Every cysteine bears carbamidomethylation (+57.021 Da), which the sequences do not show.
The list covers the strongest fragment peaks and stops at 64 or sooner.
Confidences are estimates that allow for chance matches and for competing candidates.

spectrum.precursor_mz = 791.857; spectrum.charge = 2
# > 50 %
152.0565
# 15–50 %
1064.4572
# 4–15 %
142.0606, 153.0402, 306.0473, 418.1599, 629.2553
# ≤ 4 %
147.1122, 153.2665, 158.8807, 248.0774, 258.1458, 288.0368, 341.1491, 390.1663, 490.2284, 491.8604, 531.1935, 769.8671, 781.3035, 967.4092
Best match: SGIFNPSVEDCTEK, probability 90%
PTMs: only the fixed ones | Molecular formula: C66H103N17O26S | Share of listed intensity explained: 17% | Bond coverage: 5 of 13 | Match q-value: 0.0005 | Taxon: Caenorhabditis elegans | Order not fixed by the main ion series: S1-I3, F4-N5, S7-V8, E9-E13
Assignments:
- 147.1122: y1
- 258.1458: b3
- 781.3035: y6
- 967.4092: y8
- 1064.4572: y9

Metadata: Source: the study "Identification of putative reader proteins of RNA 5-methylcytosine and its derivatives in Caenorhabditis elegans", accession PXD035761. Origin (species): Caenorhabditis elegans. Experimental condition: material: whole worm lysate, RNA bait pulldown; time: gravid adult; medium: NGM plates with E. coli HB101. Digestion: trypsin. Spectra were acquired on Q Exactive. Multiply charged fragments may be listed at their singly charged m/z, since the data were charge-deconvoluted.